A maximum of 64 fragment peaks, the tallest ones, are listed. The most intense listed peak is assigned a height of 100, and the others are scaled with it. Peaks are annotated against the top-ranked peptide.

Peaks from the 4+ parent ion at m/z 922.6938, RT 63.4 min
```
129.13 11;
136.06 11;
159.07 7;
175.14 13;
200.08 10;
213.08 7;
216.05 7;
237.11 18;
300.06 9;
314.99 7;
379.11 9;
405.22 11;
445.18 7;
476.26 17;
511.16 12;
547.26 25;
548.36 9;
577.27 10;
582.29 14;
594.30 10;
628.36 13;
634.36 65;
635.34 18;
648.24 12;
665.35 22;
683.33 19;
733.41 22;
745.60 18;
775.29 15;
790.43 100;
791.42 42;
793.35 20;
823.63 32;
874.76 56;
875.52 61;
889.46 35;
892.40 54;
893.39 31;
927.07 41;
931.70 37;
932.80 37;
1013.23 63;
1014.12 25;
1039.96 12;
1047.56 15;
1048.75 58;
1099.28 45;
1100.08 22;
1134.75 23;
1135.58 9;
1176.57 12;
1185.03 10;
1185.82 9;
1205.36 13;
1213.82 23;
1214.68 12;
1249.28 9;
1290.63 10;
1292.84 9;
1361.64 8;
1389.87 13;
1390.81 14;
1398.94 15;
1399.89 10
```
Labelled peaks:
y1 +R 175.14
y3 +TE 405.22
y4 +A 476.26
y5 +A 547.26
y6 +S 634.36
y7 +V 733.41
y8 +G 790.43
y9 +V 889.46
y9 2+ 445.18
y11 +GT 1047.56
y12 +E 1176.57
y13 +N 1290.63
y14 +A 1361.64
y15 2+ +K 745.60
y17 2+ +GV 823.63
y18 2+ +C 874.76
y19 2+ +L 931.70
y20 2+ +Y 1013.23
y21 2+ +A 1048.75
y22 2+ +T 1099.28
y23 2+ +A 1134.75
y24 2+ +T 1185.03
y25 2+ +G 1213.82
y26 2+ +A 1249.28
y27 2+ +S 1292.84
y29 2+ +PD 1398.94
y29 3+ 932.80
b3 +TYN 379.11
b5 +TN 594.30
b6 +A 665.35
b7 +Q 793.35
b8 +V 892.40
y29-H2O 2+ 1389.87
b5-NH3 577.27
b6-NH3 648.24
b7-H2O 775.29
a2 237.11
imm Y 136.06
y5 isotope 548.36
y6 isotope 635.34
y8 isotope 791.42
b8 isotope 893.39
Match: TYNTNAQVPDSAGTATAYLCGVKANEGTVGVSAATER, firm
Calculated monoisotopic mass: 3686.7482 Da | Intensity explained: 75% | Cleavages seen: 29 of 36 | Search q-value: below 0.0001

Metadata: The sample comes from Mus musculus. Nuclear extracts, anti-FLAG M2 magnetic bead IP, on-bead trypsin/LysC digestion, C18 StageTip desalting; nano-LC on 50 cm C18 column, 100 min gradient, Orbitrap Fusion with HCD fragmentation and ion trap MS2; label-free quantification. Recorded for this sample: strain: TX1072 female embryonic stem cell line or derived clone; material: embryonic stem cell nuclear extract; extract: anti-FLAG immunoprecipitation, on-bead digest. Protease for the digest: trypsin. Acquired on Orbitrap Fusion with HCD. Low-resolution MS/MS; allow 0.5 m/z on fragment masses.